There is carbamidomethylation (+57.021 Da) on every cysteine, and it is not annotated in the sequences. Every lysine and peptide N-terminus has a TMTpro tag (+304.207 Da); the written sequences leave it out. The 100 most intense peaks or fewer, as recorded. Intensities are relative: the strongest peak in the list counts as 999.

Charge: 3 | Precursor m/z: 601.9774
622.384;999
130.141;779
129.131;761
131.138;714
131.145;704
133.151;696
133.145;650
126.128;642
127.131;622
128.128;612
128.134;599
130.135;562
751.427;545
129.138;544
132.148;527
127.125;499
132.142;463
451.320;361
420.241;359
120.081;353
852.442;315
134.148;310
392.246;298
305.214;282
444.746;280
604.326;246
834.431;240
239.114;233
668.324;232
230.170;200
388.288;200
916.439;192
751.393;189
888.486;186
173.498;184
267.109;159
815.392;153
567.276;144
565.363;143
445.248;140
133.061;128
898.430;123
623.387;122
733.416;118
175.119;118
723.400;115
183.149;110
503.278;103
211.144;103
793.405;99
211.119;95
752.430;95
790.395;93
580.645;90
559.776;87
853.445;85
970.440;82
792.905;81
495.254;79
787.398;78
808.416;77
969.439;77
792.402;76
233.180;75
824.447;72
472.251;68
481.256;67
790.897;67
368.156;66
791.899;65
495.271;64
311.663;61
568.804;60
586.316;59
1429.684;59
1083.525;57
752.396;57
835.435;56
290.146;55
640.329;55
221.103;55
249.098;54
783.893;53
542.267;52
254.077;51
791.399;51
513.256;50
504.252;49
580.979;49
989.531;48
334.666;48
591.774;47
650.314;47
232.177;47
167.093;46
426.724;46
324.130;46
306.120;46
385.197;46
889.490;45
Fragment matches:
m/z 451.320: y1 +K
m/z 565.363: y2 +N
m/z 622.384: y3 +G
m/z 751.427: y4 +E
m/z 888.486: y5 +H
m/z 444.746: y5^2+
m/z 989.531: y6 +T
m/z 495.271: y6^2+
m/z 568.804: y7^2+ +F
m/z 420.241: b1 +D
m/z 567.276: b2 +M[+15.9949]
m/z 668.324: b3 +T
m/z 815.392: b4 +F
m/z 916.439: b5 +T
m/z 591.774: b7^2+ +HE
m/z 733.416: y4-H2O
m/z 503.278: b2-CH4SO
m/z 604.326: b3-CH4SO
m/z 650.314: b3-H2O
m/z 751.393: b4-CH4SO
m/z 852.442: b5-CH4SO
m/z 898.430: b5-H2O
m/z 392.246: a1
m/z 640.329: a3
m/z 787.398: a4
m/z 580.645: precursor-CH4SO^3+
m/z 211.119: TH-CO internal
m/z 221.103: TH-H2O internal
m/z 239.114: TH internal
m/z 249.098: HE-H2O internal
m/z 267.109: HE internal
m/z 306.120: HEG-H2O internal
m/z 324.130: HEG internal
m/z 368.156: THE internal
m/z 120.081: imm F
m/z 305.214: tag ion
m/z 126.128: reporter
m/z 127.125: reporter
m/z 127.131: reporter
m/z 128.128: reporter
m/z 128.134: reporter
m/z 129.131: reporter
m/z 129.138: reporter
m/z 130.135: reporter
m/z 130.141: reporter
m/z 131.138: reporter
m/z 131.145: reporter
m/z 132.142: reporter
m/z 132.148: reporter
m/z 133.145: reporter
m/z 133.151: reporter
m/z 134.148: reporter
m/z 445.248: y5^2+ isotope
m/z 580.979: precursor-CH4SO^3+ isotope
m/z 623.387: y3 isotope
m/z 752.396: b4-CH4SO isotope
m/z 752.430: y4 isotope
m/z 853.445: b5-CH4SO isotope
m/z 889.490: y5 isotope
Call: DM[+15.9949]TFTHEGNK, probability 99%
PTMs: oxidation on M2
Molecular formula: C65[13C]14H124N16[15N]4O25S
Precursor error: -0.8 ppm
Cleavages seen: 9 of 9
Protein: Rap guanine nucleotide exchange factor 4 (Rapgef4, Q9Z1C7)
Protein's organism: Rattus norvegicus

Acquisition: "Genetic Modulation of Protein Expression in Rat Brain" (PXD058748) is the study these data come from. Species: Rattus norvegicus. Recorded for this sample: material: whole brain. The proteins were cleaved with trypsin. Setup: Orbitrap Fusion, HCD.